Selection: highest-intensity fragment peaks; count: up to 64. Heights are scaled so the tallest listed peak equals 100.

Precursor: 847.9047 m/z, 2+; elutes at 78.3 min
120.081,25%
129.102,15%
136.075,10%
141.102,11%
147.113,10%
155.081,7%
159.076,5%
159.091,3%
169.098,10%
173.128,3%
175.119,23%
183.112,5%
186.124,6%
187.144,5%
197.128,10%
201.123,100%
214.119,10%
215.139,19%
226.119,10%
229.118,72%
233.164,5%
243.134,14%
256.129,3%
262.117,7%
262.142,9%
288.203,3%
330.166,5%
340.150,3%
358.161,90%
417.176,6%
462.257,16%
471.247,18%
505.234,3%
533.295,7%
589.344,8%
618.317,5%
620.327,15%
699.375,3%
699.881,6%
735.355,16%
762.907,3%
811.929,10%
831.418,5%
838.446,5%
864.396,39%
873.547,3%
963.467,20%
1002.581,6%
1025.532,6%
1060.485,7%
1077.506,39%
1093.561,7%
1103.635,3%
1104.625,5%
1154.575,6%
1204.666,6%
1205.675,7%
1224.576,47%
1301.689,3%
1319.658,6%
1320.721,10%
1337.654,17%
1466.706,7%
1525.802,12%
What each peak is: 120.081 [imm F]; 129.102 [y1-18]; 147.113 [y1]; 159.076 [internal-SA]; 186.124 [internal-NV-28]; 201.123 [a2]; 214.119 [internal-NV]; 215.139 [internal-IE-28]; 229.118 [b2]; 243.134 [internal-IE]; 262.117 [internal-FN]; 262.142 [y2]; 330.166 [a3]; 340.150 [b3-18]; 358.161 [b3]; 462.257 [y4]; 471.247 [b4]; 533.295 [y5]; 618.317 [b5]; 620.327 [y6]; 735.355 [y7]; 831.418 [b7]; 864.396 [y8]; 963.467 [y9]; 1060.485 [y10-17]; 1077.506 [y10]; 1224.576 [y11]; 1319.658 [y12-18]; 1337.654 [y12]; 1466.706 [y13]
Putative peptide: DIELFNVEDSASLDK
Confidence: 90%
Alternative assignments: none in contention
Chemical formula: C73H115N17O29 | Theoretical neutral mass: 1693.8047 Da | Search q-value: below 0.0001

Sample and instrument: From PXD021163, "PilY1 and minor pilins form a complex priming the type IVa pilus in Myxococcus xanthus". Material from Myxococcus xanthus DK 1622 was analysed. The sample: strain: DK1622 derivative. Protease for the digest: trypsin. Mass spectrometer used: Q Exactive.